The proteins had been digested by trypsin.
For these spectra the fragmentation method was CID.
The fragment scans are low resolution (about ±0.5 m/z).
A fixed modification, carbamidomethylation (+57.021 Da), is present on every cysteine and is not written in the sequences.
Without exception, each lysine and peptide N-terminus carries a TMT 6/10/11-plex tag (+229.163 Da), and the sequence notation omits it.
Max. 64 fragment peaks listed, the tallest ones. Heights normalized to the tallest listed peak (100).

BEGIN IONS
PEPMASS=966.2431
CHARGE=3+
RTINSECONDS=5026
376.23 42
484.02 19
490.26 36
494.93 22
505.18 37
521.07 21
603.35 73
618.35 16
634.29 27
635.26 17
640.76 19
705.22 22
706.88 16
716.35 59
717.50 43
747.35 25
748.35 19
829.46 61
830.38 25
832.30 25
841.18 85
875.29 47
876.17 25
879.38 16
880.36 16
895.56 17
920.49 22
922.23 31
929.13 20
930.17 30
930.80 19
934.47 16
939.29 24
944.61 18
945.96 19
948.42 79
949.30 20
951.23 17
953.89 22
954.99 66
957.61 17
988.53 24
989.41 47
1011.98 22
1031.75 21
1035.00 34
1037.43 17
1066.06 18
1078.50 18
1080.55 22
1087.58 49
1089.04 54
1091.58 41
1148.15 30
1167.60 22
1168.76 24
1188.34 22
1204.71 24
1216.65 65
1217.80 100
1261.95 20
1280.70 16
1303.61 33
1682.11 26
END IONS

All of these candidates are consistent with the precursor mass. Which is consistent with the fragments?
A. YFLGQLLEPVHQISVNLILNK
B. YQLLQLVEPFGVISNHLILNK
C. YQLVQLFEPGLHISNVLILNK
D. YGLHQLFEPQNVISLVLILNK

Pick B, YQLLQLVEPFGVISNHLILNK. b and y ions matched: 9 for A, 24 for B, 13 for C and 13 for D.

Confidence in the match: very strong
Assignments: 376.23 is y1; 484.02 is y6^2; 490.26 is y2; 494.93 is b6^2; 521.07 is b2; 603.35 is y3; 634.29 is b3; 640.76 is y9^2; 716.35 is y4; 747.35 is b4; 829.46 is y5; 830.38 is y5 13C; 841.18 is y13^2; 945.96 is y15-H2O^2; 954.99 is y15^2; 988.53 is b6; 1011.98 is y16^2; 1035.00 is b16^2; 1080.55 is y7; 1087.58 is b7; 1091.58 is b17^2; 1148.15 is b18^2; 1167.60 is y8; 1216.65 is b8; 1280.70 is y9